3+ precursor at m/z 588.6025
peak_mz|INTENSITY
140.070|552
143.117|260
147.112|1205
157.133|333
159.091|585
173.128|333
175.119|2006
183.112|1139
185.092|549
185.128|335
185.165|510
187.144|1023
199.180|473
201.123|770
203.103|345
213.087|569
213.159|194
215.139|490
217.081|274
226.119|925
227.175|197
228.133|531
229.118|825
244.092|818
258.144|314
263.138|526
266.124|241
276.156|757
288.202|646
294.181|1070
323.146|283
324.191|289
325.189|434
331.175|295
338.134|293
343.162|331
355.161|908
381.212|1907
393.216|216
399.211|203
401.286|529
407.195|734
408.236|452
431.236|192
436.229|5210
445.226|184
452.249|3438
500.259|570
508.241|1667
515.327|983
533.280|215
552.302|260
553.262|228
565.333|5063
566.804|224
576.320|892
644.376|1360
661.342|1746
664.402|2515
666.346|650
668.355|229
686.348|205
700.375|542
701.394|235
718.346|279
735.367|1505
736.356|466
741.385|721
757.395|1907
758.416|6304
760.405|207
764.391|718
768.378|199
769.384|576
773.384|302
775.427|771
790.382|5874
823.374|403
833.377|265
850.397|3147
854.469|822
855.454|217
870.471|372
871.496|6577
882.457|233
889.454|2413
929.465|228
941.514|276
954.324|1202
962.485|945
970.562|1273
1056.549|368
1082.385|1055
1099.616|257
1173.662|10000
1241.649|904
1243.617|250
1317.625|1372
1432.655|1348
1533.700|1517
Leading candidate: ETTDTDTADQVIASFK with a sodium ion in place of a proton (+21.982 Da) (unlocalised) (prob. 90%)
Protein: Alpha-actinin-4 (ACTN4, O43707); Location: 838-853; Taxon: Homo sapiens; Observed mass: 1762.786 Da
Peaks accounted for:
147.11 → y1 +K
294.18 → y2 +F
381.21 → y3 +S
452.25 → y4 +A
565.33 → y5 +I
664.40 → y6 +V
929.47 → y8 +D[Cation:Na]Q
1317.63 → y12
1432.66 → y13 +D
1533.70 → y14 +T
324.19 → y6-17^2+
775.43 → y7-17
213.09 → b2-18
954.32 → b9-18
1082.39 → b10-18
203.10 → a2

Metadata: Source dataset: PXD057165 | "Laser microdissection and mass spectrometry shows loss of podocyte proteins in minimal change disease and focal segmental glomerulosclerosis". The sample material stems from Homo sapiens. FFPE kidney sections on PEN slides, deparaffinized; glomeruli laser-microdissected; proteins extracted by heating at 98°C in Tris/zwittergent, reduced with TCEP, alkylated with iodoacetamide, digested with trypsin/LysC; label-free LC-MS/MS on Q Exactive. The sample: material: kidney glomeruli (laser-microdissected, FFPE biopsy); clinical group: membranous nephropathy. The proteins were cleaved with trypsin. The instrument in this experiment was Q Exactive.